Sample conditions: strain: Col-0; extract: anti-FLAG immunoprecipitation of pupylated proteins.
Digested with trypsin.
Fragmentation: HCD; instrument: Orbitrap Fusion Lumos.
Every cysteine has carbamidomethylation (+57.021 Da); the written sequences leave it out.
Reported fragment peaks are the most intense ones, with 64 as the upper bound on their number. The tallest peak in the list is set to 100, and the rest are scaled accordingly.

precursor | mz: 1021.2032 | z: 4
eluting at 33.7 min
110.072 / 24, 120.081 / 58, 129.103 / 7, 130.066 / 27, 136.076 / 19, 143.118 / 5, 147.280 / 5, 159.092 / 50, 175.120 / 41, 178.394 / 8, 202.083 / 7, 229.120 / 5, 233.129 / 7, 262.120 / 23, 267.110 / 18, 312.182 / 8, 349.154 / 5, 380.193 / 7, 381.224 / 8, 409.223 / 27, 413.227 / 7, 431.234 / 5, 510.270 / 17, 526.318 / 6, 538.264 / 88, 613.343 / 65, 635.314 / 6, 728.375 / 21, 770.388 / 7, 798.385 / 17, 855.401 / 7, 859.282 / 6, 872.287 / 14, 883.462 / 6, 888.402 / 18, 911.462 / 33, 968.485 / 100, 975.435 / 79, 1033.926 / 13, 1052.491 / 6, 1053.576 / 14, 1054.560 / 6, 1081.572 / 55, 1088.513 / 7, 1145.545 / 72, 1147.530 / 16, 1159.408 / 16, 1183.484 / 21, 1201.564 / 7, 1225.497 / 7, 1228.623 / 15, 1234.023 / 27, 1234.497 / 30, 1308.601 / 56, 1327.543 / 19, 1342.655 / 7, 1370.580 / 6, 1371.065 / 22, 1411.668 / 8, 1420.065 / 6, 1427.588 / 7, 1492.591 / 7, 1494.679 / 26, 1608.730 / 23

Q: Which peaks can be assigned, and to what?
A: y1 (175.120), y2 (312.182), y3 (413.227), y4 (526.318), y5 (613.343), y6 (728.375), y7 (888.402), y8 (975.435), y9 (1088.513), y10 (1145.545), y11 (1308.601), y12 (1494.679), y13 (1608.730), y19(2+) (1183.484), y20(2+) (1234.023), y22(2+) (1370.580), y23(2+) (1427.588), b4 (409.223), b5 (538.264), b6 (635.314), b7 (798.385), b8 (911.462), b9 (968.485), b10 (1081.572), b11 (1228.623), b12 (1342.655), y20-NH3(2+) (1225.497), y24-NH3(2+) (1492.591), a4 (381.224), a5 (510.270), a7 (770.388), a10 (1053.576), int(NS) (202.083), int(FN) (262.120), int(HE) (267.110), int(FNS) (349.154), int(LHE) (380.193), int(PYLG) (431.234), imm(H) (110.072), imm(F) (120.081), imm(Y) (136.076), imm(W) (159.092)

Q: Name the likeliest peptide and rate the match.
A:
- SALHEPYLGIFNSWTGQDCCHNWYGISCDSLTHR (secure, 99%)

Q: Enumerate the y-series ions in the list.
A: y1, y2, y3, y4, y5, y6, y7, y8, y9, y10, y11, y12, y13, y19, y20, y22 and y23.

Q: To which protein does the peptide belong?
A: Leucine-rich repeat-containing N-terminal plant-type domain-containing protein (AN1_LOCUS13511, A0A654F948), residues 33 to 66; it is shared, with other genes numbering 2.

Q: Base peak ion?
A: m/z 968.485 is b9: the first 9 residues (SALHEPYLG), charge 1+.

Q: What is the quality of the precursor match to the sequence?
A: Using the theoretical m/z of 1021.2005, one obtains an error of +2.6 ppm.